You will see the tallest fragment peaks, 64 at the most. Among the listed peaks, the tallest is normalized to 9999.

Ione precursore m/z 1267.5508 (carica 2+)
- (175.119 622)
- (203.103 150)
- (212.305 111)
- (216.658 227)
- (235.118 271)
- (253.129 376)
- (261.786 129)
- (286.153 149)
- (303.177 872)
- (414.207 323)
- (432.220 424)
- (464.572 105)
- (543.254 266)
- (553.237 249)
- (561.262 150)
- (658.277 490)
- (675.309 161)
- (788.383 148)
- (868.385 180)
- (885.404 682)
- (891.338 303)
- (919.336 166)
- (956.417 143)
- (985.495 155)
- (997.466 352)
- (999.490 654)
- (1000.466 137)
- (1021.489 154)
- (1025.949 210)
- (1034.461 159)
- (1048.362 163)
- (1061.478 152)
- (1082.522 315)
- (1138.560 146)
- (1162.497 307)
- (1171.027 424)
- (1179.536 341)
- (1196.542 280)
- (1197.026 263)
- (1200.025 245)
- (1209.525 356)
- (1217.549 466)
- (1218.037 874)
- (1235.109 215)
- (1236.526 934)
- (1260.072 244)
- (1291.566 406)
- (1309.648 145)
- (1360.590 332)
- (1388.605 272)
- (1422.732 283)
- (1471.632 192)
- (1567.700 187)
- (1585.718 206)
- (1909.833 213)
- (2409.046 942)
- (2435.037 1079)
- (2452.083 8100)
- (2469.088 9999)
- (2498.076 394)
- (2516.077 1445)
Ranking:
1. EQQNAFYEILNM(ox)PNLNEEQR, carrying a calcium ion in place of two protons (+37.947 Da) at an undetermined site: 0.40
Precursor neutral mass: 2533.087 Da
Assigned peaks:
m/z 175.119: y1+
m/z 286.153: y2-NH3+
m/z 303.177: y2+
m/z 414.207: y3-H2O+
m/z 432.220: y3+
m/z 543.254: y4-H2O+
m/z 561.262: y4+
m/z 658.277: y5-NH3+
m/z 675.309: y5+
m/z 788.383: y6+
m/z 885.404: y7-NH3+
m/z 919.336: b7+
m/z 999.490: y8+
m/z 1048.362: b8+
m/z 1082.522: y9-CH4SO+
m/z 1309.648: y11-CH4SO+
m/z 1360.590: a11+
m/z 1388.605: b11+
m/z 1422.732: y12-CH4SO+
m/z 1909.833: b16-CH4SO+

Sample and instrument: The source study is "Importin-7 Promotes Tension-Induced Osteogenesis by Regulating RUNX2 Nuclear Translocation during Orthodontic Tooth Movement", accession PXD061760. In terms of species, the sample is from Rattus norvegicus. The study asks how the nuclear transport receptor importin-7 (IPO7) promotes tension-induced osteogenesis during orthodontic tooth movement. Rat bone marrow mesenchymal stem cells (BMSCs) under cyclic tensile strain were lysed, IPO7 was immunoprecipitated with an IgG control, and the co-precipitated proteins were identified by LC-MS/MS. Sample conditions: material: bone marrow mesenchymal stem cells (lysate); pull-down: anti-IPO7 antibody; extract: immunoprecipitate. Protease: trypsin. The experiment used Q Exactive as its mass spectrometer. Processing: isotope clusters collapsed and converted to charge 1; other peaks left as measured.